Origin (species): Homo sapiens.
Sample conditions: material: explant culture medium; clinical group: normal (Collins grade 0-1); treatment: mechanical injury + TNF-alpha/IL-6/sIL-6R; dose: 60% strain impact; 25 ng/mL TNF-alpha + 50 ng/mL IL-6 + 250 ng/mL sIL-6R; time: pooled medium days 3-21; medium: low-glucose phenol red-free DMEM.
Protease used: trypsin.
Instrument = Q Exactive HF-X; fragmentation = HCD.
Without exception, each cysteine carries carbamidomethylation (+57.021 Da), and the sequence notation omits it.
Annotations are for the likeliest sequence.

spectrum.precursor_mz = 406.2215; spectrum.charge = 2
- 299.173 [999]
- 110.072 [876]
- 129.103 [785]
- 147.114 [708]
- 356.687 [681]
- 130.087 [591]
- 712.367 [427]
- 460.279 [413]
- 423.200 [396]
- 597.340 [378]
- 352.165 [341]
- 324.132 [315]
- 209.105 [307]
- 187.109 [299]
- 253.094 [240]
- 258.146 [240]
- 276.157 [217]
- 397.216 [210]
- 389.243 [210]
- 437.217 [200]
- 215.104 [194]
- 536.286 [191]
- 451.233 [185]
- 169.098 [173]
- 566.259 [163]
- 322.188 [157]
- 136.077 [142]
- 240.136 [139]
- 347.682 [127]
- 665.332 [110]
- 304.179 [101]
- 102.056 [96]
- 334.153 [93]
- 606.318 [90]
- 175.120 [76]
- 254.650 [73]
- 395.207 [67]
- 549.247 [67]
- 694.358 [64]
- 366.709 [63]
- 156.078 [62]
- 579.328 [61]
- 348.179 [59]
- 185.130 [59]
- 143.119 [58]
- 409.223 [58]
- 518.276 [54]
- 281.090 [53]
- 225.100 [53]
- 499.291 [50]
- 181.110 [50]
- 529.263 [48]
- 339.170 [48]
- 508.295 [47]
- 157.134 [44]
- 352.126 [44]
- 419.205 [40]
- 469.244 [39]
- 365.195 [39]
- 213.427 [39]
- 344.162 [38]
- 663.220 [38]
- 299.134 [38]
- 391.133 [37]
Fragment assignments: 299.173 y_5^2; 110.072 imm(H); 129.103 y_1-H2O; 147.114 y_1; 356.687 y_6^2; 130.087 y_1-NH3; 712.367 y_6; 460.279 y_4; 423.200 b_4; 597.340 y_5; 352.165 b_3; 324.132 internal DHA; 209.105 internal HA; 187.109 a_2; 253.094 internal DH; 258.146 y_2-H2O; 276.157 y_2; 397.216 precursor-H2O^2; 389.243 y_3; 437.217 internal DHAI; 215.104 b_2; 536.286 b_5; 451.233 internal HAIE; 322.188 internal HAI; 347.682 y_6-H2O^2; 665.332 b_6; 102.056 imm(E); 334.153 b_3-H2O; 395.207 a_4; 694.358 y_6-H2O; 579.328 y_5-H2O; 185.130 internal AI; 518.276 b_5-H2O; 225.100 internal DH-CO; 181.110 internal HA-CO; 508.295 a_5; 157.134 internal AI-CO
Leading candidate: VDHAIEK - 0.99
Formula: C35H58N10O12; Theoretical neutral mass: 810.4236 Da; Mass error: +6.0 ppm; Backbone bonds with an ion: 6 of 6; Protein's organism: Homo sapiens; Termini: one end was not made by the enzyme; Order not fixed by the main ion series: none